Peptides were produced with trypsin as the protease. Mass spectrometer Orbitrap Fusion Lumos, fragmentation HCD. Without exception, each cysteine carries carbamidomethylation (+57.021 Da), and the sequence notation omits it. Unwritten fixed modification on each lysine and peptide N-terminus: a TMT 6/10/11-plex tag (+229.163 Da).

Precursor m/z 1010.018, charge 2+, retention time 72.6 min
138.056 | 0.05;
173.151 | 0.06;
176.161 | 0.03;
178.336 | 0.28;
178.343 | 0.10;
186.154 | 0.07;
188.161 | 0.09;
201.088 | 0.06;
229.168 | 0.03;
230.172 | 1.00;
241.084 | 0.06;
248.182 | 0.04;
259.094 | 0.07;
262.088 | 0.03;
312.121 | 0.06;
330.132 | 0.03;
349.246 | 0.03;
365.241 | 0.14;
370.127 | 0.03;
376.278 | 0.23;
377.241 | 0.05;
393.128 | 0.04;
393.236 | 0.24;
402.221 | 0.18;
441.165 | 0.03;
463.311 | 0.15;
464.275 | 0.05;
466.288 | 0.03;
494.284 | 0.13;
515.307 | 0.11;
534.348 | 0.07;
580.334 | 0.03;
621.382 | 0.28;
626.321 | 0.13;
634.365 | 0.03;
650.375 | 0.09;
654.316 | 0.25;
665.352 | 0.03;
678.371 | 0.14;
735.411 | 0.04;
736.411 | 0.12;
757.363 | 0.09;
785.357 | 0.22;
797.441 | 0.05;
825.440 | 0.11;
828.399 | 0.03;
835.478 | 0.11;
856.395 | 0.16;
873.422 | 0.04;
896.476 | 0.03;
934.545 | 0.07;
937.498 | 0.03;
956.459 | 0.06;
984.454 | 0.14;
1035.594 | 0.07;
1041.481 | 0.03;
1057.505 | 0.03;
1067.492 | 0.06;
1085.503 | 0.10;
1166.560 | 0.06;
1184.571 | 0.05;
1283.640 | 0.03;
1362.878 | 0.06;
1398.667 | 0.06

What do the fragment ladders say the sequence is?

The precursor has m/z 1010.018 and charge 2+, which gives a neutral mass of 2018.021 Da.

y ladder, read from the C-terminal end, beginning with water plus a proton (19.018):
y1 376.278: +357.260 = K(+229.16)
y2 463.311: +87.033 = S
y3 534.348: +71.037 = A
y4 621.382: +87.034 = S
y5 736.411: +115.029 = D
y6 835.478: +99.067 = V
y7 934.545: +99.067 = V
y8 1035.594: +101.049 = T
MH+ - last y ion: 983.43 = unidentified residues

b series, N-terminal end first, starting from the mass of a proton (1.007):
b1 393.236: +392.229 = Y with the terminal +229.16
b2 494.284: +101.048 = T
b3 654.316: +160.032 = C(+57.02)
b4 785.357: +131.041 = M
b5 856.395: +71.038 = A
b6 984.454: +128.059 = Q
b7 1085.503: +101.049 = T
b8 1184.571: +99.068 = V
b9 1283.640: +99.069 = V
b10 1398.667: +115.027 = D

The matching peptide is YTCMAQTVVDSASK; 2018.022 Da is its calculated mass.

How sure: 95%
Fragment assignments:
- y1, 376.278
- y2, 463.311
- y3, 534.348
- y4, 621.382
- y5, 736.411
- y6, 835.478
- y7, 934.545
- y8, 1035.594
- b1, 393.236
- b2, 494.284
- b3, 654.316
- b4, 785.357
- b5, 856.395
- b6, 984.454
- b7, 1085.503
- b8, 1184.571
- b9, 1283.640
- b10, 1398.667
- b7-H2O, 1067.492
- b8-H2O, 1166.560
- a1, 365.241
- a2, 466.288
- a3, 626.321
- a4, 757.363
- a5, 828.399
- a6, 956.459
- a7, 1057.505
- internal TC, 262.088
- internal TCM, 393.128
- tag ion, 230.172